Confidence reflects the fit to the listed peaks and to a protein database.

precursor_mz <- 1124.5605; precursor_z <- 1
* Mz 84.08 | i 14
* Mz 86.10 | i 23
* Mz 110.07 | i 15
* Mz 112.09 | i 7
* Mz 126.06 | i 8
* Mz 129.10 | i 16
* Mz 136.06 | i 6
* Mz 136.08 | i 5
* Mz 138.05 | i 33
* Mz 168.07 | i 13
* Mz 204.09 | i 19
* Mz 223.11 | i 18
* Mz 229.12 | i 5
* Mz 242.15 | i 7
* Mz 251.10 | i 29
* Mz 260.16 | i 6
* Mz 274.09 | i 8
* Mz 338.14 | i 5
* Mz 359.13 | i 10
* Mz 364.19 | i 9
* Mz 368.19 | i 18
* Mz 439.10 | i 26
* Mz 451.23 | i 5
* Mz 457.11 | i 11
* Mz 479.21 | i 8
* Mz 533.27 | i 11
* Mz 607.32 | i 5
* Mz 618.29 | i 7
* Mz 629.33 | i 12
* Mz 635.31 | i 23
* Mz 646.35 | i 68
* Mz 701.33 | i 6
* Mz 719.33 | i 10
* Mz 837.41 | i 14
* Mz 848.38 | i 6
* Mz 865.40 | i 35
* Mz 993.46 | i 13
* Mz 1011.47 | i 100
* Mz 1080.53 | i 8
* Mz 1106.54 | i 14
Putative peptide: SYLDRTEQL
Conf.: 99%
Could also be: none in contention
Formula: C48H77N13O18 | Error: +2.0 ppm | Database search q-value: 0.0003 | From protein: WD repeat-containing protein 18 (WDR18, Q9BV38) | Taxon: Homo sapiens | Stretches of unproven order: S1-Y2, T6-E7
Fragment matches:
86.10 imm L/I
112.09 imm R-NH3
136.08 imm Y
223.11 a2
229.12 LD internal
242.15 y2-H2O
251.10 b2
260.16 y2
364.19 b3
479.21 b4
607.32 a5
618.29 b5-NH3
629.33 y5-NH3
635.31 b5
646.35 y5
719.33 b6-NH3
837.41 a7
848.38 b7-NH3
865.40 b7
993.46 b8
1106.54 p-H2O

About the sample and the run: Organism(s): Homo sapiens. The peptides went into the measurement without being digested by a protease. The instrument was Q Exactive.